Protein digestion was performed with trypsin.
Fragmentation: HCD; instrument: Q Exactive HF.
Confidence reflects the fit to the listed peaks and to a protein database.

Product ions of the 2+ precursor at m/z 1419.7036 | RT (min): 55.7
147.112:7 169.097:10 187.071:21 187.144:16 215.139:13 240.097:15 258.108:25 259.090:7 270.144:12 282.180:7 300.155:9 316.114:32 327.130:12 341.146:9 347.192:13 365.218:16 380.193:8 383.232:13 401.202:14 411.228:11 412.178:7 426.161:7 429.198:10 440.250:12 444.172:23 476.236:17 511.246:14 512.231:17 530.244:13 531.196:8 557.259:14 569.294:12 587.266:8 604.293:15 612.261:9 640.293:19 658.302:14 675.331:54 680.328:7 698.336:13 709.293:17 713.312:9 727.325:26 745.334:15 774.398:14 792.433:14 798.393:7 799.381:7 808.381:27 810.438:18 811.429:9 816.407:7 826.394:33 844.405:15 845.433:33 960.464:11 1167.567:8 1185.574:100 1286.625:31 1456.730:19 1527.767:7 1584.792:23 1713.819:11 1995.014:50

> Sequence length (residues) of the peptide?
Peptide length = 28 residues.

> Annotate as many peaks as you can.
  147.112 y1 +K
  347.192 y3 +AE
  476.236 y4 +E
  604.293 y5 +Q
  675.331 y6 +A
  774.398 y7 +V
  845.433 y8 +A
  960.464 y9 +D
  1185.574 y11 +PQ
  1286.625 y12 +T
  1456.730 y14 +GL
  1527.767 y15 +A
  1584.792 y16 +G
  1713.819 y17 +E
  1995.014 y20 +PAL
  215.139 b2 +TI
  401.202 b4 +GE
  530.244 b5 +E
  658.302 b6 +Q
  745.334 b7 +S
  844.405 b8 +V
  587.266 y5-17
  1167.567 y11-18
  512.231 b5-18
  640.293 b6-18
  727.325 b7-18
  826.394 b8-18
  187.144 a2
  816.407 a8
  169.097 int PA
  187.071 int GE
  240.097 int EQ-18
  258.108 int EQ
  259.090 int EE
  282.180 int PAL
  300.155 int IGE
  316.114 int GEE
  341.146 int PQD
  429.198 int IGEE
  440.250 int LTPQ
  444.172 int GEEQ

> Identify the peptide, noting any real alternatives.
TIGEEQSVPALEGAGLTPQDAVAQEAEK (confidence 99%)

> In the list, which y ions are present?
y1, y3, y4, y5, y6, y7, y8, y9, y11, y12, y14, y15, y16, y17 and y20.